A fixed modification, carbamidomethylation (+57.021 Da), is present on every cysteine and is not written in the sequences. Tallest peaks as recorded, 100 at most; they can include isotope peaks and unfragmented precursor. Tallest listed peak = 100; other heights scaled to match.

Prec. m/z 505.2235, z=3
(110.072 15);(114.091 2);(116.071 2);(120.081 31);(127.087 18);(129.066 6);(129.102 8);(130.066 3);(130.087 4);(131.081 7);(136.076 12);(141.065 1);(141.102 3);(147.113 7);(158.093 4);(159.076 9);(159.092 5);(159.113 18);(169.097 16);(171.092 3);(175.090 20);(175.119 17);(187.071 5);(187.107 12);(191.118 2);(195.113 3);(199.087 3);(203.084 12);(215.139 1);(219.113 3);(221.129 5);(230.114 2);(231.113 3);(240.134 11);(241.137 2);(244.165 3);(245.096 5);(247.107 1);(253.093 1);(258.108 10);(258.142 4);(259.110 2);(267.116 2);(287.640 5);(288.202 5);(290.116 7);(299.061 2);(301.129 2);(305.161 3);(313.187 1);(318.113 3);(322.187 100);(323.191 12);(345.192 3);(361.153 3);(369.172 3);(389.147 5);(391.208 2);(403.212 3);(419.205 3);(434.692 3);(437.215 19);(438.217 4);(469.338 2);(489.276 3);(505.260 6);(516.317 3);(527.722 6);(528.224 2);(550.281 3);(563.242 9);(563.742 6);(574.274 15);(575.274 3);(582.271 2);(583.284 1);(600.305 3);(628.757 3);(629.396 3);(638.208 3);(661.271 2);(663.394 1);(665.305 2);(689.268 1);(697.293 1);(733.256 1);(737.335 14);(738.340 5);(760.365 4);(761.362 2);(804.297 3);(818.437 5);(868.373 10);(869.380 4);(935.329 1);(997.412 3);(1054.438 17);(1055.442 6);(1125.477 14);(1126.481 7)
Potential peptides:
- VSAMAGEMYHN[Deamidated]FR (confidence 99%)
Modifications: deamidation on N11; Elemental formula: C65H96N18O20S2; Theoretical neutral mass: 1512.6490 Da; Precursor mass error: -0.2 ppm; Share of listed intensity explained: 77%; Bonds covered: 11 of 12; Precursor neutral mass: 1512.649 Da; Stretches of unproven order: V1-S2
Interpreted peaks: y1 = 175.119; y2 = 322.187; y3 = 437.215; y3++ = 219.113; y4 = 574.274; y4++ = 287.640; y5 = 737.335; y5++ = 369.172; y6 = 868.373; y6++ = 434.692; y7 = 997.412; y8 = 1054.438; y8++ = 527.722; y9 = 1125.477; y9++ = 563.242; y10++ = 628.757; b2 = 187.107; b3 = 258.142; y1-NH3 = 158.093; y2-NH3 = 305.161; y3-H2O = 419.205; b2-H2O = 169.097; b3-H2O = 240.134; b12-H2O++ = 661.271; a2 = 159.113; internal AG = 129.066; internal SA-CO = 131.081; internal SA-H2O = 141.065; internal SA = 159.076; internal AM-CO = 175.090; internal GE = 187.071; internal AM = 203.084; internal HN[Deamidated] = 253.093; internal AGE = 258.108; internal SAM = 290.116; internal YH = 301.129; internal GEM = 318.113; internal SAMA = 361.153; internal MAGE = 389.147; H immonium = 110.072; F immonium = 120.081; Y immonium = 136.076; b3-H2O isotope = 241.137; internal AGE isotope = 259.110; y2 isotope = 323.191; y3 isotope = 438.217; y8++ isotope = 528.224; y9++ isotope = 563.742; y4 isotope = 575.274; y5 isotope = 738.340; y6 isotope = 869.380; y8 isotope = 1055.442; y9 isotope = 1126.481

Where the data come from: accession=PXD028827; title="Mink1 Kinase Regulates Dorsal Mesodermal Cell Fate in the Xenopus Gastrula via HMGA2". Sampled organism(s): Xenopus tropicalis. Source instrument: LTQ Orbitrap Elite.